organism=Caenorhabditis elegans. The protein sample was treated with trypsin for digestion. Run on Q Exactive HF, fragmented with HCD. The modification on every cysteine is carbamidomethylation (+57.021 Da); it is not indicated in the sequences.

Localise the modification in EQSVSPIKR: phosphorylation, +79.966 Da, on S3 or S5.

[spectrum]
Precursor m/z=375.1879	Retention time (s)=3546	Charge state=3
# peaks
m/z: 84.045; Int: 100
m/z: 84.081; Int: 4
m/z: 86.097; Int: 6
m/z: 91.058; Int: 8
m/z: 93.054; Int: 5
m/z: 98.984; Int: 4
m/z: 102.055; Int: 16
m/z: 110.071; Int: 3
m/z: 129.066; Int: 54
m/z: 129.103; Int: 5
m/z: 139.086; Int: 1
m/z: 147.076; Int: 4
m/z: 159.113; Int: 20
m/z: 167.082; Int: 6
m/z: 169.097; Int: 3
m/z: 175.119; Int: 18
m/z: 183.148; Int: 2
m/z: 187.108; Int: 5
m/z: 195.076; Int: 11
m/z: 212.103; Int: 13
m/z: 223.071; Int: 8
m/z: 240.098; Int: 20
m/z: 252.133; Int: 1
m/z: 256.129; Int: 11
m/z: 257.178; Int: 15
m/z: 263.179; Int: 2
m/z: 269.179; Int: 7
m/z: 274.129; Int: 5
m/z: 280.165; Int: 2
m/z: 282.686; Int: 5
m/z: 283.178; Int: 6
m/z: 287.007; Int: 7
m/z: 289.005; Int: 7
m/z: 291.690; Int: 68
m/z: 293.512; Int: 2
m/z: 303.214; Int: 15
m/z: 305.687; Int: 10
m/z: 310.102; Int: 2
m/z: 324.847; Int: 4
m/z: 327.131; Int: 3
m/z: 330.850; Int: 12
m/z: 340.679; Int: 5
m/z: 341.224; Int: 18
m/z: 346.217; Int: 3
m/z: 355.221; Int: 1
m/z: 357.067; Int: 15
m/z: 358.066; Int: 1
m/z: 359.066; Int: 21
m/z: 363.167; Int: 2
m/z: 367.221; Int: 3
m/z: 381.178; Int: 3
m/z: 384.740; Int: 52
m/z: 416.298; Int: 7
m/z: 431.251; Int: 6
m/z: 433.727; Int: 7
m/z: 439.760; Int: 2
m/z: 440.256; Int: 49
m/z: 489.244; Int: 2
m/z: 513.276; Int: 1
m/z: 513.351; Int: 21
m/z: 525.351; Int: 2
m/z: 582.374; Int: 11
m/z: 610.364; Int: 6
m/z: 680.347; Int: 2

ion(s): y_5++ at 340.679 and y_5 at 680.347 | fits: S5 | does not fit: S3. EQSVS(ph)PIKR, modified at S5.

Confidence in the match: 99%
Matched peaks: y_1 (175.119) | y_2 (303.214) | y_3 (416.298) | y_4 (513.351) | y_4++ (257.178) | y_5 (680.347) | y_5++ (340.679) | y_7++ (433.727) | y_5-H3PO4 (582.374) | y_5-H3PO4++ (291.690) | y_6-H3PO4++ (341.224) | y_7-H3PO4++ (384.740) | y_8-NH3++ (489.244) | b_2-H2O (240.098) | b_3-H2O (327.131) | a_1 (102.055) | Imm-E-H2O (84.045) | Imm-K-NH3 (84.081) | Imm-L/I (86.097)